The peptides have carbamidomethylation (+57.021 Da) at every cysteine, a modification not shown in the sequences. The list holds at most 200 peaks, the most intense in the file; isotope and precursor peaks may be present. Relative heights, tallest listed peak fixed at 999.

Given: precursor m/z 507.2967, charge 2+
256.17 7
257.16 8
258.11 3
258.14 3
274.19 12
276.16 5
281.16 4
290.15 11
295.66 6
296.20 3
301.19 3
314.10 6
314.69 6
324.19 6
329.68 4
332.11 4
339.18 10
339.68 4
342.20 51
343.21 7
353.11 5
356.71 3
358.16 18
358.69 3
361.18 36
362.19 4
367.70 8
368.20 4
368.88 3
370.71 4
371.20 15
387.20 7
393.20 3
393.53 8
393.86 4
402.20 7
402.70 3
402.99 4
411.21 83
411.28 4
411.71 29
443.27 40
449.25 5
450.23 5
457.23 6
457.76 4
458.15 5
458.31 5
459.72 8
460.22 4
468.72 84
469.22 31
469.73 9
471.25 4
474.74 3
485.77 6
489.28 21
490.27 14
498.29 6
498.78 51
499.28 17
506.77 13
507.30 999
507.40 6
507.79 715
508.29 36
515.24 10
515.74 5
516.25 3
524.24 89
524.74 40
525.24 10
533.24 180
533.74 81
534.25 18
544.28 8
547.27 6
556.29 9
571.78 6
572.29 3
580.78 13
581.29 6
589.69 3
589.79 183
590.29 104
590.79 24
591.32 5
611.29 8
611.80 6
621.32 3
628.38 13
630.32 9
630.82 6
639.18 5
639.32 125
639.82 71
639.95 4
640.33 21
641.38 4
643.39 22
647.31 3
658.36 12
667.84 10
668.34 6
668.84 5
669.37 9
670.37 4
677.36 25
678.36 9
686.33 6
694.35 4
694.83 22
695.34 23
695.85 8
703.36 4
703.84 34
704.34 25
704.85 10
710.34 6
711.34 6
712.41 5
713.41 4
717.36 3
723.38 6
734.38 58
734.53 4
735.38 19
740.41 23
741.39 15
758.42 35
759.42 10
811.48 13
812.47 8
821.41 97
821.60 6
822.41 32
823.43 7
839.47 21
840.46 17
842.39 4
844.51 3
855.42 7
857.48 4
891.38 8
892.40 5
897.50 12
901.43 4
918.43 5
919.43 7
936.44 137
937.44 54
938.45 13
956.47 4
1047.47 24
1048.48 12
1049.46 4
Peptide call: VRDGQLAVR
How sure: probable, 85%
PTMs: none
Chemical formula: C42H76N16O13
Theoretical neutral mass: 1012.5778 Da
Mass error: +1.1 ppm
Explained intensity: 45%
Bonds covered: 7 of 8
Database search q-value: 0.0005
Measured neutral mass: 1012.579 Da
Residues whose order the peaks leave open: G4-Q5
Labelled peaks: 256.17 b2, 257.16 y2-NH3, 274.19 y2, 370.71 b7^2+, 371.20 b3, 449.25 y8-NH3^2+, 457.76 y8^2+, 458.31 y4, 498.29 precursor-H2O^2+, 498.78 precursor-NH3^2+, 499.28 precursor-NH3^2+ M+1, 507.30 precursor^2+, 507.79 precursor^2+ M+1, 508.29 precursor^2+ M+2, 556.29 b5, 641.38 a6, 643.39 y6, 669.37 b6, 670.37 b6 M+1, 712.41 a7, 713.41 a7 M+1, 723.38 b7-NH3, 740.41 b7, 741.39 y7-NH3, 758.42 y7, 759.42 y7 M+1, 811.48 a8, 839.47 b8

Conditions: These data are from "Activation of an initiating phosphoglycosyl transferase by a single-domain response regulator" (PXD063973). Sample source (organism): Myxococcus xanthus DK 1622. Conditions of this sample: strain: DK1622 background; material: cells. Digested with trypsin. Instrument: Orbitrap Exploris 480, HCD.